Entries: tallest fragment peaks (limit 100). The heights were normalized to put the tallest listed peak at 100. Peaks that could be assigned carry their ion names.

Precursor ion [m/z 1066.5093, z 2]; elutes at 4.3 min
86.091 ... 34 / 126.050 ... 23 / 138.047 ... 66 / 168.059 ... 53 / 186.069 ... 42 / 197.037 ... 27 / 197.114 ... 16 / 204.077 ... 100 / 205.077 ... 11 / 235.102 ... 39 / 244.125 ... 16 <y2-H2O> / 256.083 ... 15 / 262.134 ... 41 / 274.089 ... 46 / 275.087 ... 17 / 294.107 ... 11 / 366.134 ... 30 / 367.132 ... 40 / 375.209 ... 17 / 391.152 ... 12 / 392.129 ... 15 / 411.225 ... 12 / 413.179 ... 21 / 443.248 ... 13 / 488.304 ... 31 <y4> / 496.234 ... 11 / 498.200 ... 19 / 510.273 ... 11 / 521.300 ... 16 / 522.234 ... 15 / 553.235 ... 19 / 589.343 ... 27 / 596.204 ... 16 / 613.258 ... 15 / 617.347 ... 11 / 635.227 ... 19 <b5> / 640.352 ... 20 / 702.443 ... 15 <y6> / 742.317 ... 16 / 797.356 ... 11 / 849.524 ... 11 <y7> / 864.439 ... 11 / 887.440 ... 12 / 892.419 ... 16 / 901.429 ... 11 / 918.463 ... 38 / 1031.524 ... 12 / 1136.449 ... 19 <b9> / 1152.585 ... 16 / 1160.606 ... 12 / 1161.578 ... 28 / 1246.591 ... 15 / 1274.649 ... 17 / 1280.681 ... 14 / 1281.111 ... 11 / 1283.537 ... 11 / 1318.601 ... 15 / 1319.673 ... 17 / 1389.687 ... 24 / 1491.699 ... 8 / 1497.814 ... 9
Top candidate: DFNEEEKEDFFITLIDK [strong]
Theoretical neutral mass: 2130.9997 Da
Explained intensity: 8%
Bonds covered: 5 of 16
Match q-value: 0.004
Stretches of unproven order: D1-E5, E6-D9, I12-T13, L14-K17

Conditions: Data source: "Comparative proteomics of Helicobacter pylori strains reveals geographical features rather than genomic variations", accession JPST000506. The proteins underwent trypsin digestion.